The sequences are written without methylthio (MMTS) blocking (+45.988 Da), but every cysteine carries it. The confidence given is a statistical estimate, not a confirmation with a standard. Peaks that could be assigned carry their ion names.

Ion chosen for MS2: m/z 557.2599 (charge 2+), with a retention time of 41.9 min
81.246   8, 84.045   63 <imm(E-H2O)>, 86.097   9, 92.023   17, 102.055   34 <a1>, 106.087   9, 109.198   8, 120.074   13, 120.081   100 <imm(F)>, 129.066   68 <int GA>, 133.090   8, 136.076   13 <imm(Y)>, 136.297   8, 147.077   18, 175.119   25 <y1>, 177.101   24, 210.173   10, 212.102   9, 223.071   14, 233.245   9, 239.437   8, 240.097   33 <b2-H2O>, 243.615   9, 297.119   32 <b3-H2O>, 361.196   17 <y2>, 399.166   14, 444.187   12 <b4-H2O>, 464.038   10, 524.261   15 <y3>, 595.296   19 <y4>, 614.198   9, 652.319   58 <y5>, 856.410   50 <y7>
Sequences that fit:
  EQGFGAYWR	0.99
Modifications: none; Precursor mass error: +1.2 ppm; Cleavages seen: 6 of 8; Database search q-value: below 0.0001; From protein: ADP/ATP translocase (LOC103510243, A0A3Q0IV54); Organism: Diaphorina citri; Precursor neutral mass: 1112.505 Da

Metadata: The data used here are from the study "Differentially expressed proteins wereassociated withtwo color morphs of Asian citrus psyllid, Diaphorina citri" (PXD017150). Material from Diaphorina citri was analysed. The study compares protein profiles of blue and non-blue (gray and yellow) color morphs of the Asian citrus psyllid, which differ in flight capacity and in how efficiently they transmit the Huanglongbing-associated bacterium. It also asks how infection with that bacterium changes the abundance of immunity-related proteins in each morph. Digestion enzyme: trypsin. MS instrument: Q Exactive.